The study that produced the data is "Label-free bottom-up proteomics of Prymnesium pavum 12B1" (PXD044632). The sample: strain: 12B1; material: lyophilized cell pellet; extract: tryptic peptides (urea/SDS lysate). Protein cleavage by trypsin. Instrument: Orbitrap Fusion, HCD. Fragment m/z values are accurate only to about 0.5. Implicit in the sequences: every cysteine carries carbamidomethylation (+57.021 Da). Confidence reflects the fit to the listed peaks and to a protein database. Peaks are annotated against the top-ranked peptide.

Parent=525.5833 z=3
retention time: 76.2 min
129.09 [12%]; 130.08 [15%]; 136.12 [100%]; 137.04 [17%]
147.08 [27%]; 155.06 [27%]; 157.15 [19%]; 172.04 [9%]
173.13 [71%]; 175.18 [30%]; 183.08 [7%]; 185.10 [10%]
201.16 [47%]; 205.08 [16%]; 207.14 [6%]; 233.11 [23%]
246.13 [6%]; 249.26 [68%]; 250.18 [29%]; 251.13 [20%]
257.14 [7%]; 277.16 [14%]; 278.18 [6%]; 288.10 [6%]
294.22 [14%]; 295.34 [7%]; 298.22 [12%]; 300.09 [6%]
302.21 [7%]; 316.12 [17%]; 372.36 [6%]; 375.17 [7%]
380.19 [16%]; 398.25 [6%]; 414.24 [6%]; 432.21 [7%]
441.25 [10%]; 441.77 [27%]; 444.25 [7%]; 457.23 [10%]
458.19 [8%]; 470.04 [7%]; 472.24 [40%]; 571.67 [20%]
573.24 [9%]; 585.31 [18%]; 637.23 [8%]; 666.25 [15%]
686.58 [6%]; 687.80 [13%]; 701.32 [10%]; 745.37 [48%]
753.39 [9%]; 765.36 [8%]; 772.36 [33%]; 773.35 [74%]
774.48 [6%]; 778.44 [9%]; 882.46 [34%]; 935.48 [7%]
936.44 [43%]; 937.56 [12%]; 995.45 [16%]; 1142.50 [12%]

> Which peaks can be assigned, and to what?
157.15 = y1-H2O, 173.13 = a2, 175.18 = y1, 183.08 = b2-H2O, 201.16 = b2, 302.21 = b3, 375.17 = y3, 441.77 = y7²⁺, 472.24 = y4, 571.67 = y9²⁺, 585.31 = y5, 637.23 = y10²⁺, 687.80 = y11²⁺, 701.32 = b12²⁺, 745.37 = y6, 882.46 = y7, 995.45 = y8, 1142.50 = y9

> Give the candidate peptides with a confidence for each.
AETMFLHCLPAER (almost certain, 99%)

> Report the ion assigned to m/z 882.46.
m/z 882.46 is due to y7, that is, the last 7 residues (HCLPAER), charge 1+.

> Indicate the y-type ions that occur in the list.
y1, y3, y4, y5, y6, y7, y8, y9, y10 and y11.

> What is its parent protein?
ornithine carbamoyltransferase (AB1Y20_003734, A0AB34J7E8), residues 289 to 301.